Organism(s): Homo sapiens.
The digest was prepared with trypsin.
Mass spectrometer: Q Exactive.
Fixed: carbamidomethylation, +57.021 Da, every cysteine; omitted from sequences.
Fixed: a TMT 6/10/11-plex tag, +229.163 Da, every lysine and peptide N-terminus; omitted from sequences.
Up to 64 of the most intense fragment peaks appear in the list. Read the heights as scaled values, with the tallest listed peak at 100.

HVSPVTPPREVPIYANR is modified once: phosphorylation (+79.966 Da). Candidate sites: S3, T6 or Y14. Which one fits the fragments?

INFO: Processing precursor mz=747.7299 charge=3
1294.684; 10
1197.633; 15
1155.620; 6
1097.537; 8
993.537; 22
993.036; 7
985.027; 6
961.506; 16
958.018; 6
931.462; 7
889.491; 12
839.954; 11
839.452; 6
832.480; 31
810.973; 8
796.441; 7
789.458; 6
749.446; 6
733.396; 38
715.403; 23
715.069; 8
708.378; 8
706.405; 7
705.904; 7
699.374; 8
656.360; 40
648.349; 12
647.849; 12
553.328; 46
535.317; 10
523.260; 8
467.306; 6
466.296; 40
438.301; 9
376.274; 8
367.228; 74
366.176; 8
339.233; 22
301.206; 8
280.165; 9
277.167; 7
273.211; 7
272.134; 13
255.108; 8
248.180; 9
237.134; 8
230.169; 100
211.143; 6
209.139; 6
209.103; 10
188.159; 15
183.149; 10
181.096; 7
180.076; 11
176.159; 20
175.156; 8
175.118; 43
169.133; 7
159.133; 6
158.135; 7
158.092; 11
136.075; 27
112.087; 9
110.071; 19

Compatible with b3(2+) at 277.167, b3 at 553.328 and b5 at 749.446: T6. Not compatible: S3. Judged by y4 at 523.260, y6 at 733.396 and y8 at 961.506, the fit is to T6 and not to Y14. The peptide is HVSPVT[+79.9663]PPREVPIYANR, with the modification on T6.

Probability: 0.99
Peak identities: whole tag at 230.169 | b1 at 367.228 | b3 at 553.328 | y1 at 175.118 | b2 at 466.296 | y11(2+) at 656.360 | y6 at 733.396 | Imm-Y at 136.075 | a1 at 339.233 | Imm-H at 110.071 | y8 at 961.506 | y10-NH3 at 1197.633 | y2-NH3 at 272.134 | y11-NH3(2+) isotope at 648.349 | y11-NH3(2+) at 647.849 | y15-H3PO4(2+) isotope at 839.954 | y1-NH3 at 158.092 | b3-H2O at 535.317 | y11-NH3 at 1294.684 | int(PI-CO) at 183.149 | Imm-R-NH3 at 112.087 | a2 at 438.301 | y4 at 523.260 | b13-H3PO4(2+) at 810.973 | p-H3PO4(3+) at 715.069 | b11-H3PO4(2+) isotope at 706.405 | b11-H3PO4(2+) at 705.904 | b3(2+) at 277.167 | y15-H3PO4(2+) at 839.452 | int(PI) at 211.143 | b5 at 749.446